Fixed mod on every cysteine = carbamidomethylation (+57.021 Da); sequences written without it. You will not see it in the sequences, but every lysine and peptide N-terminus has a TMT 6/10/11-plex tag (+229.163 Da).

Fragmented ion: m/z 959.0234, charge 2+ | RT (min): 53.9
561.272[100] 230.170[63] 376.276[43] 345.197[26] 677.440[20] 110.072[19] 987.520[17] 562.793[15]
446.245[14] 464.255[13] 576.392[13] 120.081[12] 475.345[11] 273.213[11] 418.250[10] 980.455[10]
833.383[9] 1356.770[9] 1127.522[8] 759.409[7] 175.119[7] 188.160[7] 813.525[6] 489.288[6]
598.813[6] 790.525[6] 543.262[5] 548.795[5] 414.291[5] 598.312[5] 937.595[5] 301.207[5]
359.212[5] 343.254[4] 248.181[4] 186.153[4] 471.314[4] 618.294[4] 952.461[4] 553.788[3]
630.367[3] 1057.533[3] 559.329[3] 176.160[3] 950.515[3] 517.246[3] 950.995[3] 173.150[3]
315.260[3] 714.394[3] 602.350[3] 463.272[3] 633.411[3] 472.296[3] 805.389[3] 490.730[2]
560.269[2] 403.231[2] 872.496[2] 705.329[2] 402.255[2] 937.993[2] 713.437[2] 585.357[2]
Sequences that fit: {"DTN[+0.9840]GSQFFITTVK": 0.99}
Mods: deamidation on N3
Elemental formula: C81[13C]8H139N17[15N]2O27
Calculated mass: 1916.0297 Da
Intensity explained: 64%
Bond coverage: 12 of 12
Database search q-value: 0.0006
Taxon: Mus musculus
Observed mass: 1916.032 Da
Order not fixed by the main ion series: none
Identified fragments: 561.27 b3, 230.17 cleaved tag, 376.28 y1, 345.20 b1, 677.44 y4, 446.25 b2, 576.39 y3, 120.08 Imm-F, 475.35 y2, 418.25 a2, 980.46 b7, 833.38 b6, 1356.77 y10, 1127.52 b8, 790.53 y5, 543.26 b3-H2O, 937.60 y6, 618.29 b4, 952.46 a7, 950.52 p-NH3 2+, 805.39 a6, 705.33 b5

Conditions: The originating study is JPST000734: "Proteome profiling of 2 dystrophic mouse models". Sample species: Mus musculus. Sample details: strain: C57BL/6 background; material: tibialis anterior muscle; health: mixed: healthy and Duchenne muscular dystrophy models; time: 80 weeks of age; multiplexed genotypes: wild type, mdx, mdx52 (3 mice each); fraction: IEF fraction 08. Cleavage enzyme: trypsin. Instrument: Q Exactive (fragmentation by HCD).